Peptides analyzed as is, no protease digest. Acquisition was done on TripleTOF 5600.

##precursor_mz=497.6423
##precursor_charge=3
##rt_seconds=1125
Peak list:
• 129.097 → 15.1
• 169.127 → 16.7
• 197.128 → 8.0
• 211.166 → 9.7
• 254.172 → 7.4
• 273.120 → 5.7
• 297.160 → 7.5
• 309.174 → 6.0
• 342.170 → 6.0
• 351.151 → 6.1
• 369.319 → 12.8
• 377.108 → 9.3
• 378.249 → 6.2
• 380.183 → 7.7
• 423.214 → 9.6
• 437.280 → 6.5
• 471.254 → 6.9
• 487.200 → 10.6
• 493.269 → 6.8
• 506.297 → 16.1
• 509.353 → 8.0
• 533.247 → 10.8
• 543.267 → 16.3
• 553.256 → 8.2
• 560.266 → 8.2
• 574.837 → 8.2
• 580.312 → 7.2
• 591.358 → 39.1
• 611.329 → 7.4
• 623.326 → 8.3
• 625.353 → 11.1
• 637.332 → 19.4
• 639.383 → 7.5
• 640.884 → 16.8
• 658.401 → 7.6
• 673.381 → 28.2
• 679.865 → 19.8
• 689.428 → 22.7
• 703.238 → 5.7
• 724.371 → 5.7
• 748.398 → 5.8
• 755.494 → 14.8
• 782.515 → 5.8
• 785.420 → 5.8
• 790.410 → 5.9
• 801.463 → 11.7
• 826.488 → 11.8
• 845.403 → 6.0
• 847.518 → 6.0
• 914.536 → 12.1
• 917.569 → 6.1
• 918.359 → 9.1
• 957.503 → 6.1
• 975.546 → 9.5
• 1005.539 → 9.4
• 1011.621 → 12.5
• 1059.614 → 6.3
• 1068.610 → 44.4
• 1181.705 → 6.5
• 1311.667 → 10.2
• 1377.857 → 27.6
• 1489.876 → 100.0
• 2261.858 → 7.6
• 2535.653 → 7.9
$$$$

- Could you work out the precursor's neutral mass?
  That works out to 1489.905 Da: (m/z − 1.00728) × 3.

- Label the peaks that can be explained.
    560.266 y4+
  673.381 y5+ +I
  801.463 y6+ +K
  914.536 y7+ +L
  1011.621 y8+ +P
  506.297 y8++
  1068.610 y9+ +G
  1181.705 y10+ +I
  591.358 y10++
  640.884 y11++ +V
  1377.857 y12+ +P
  689.428 y12++
  543.267 y4-NH3+

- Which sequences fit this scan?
  IPVIGPLKIREQQ
How sure: confident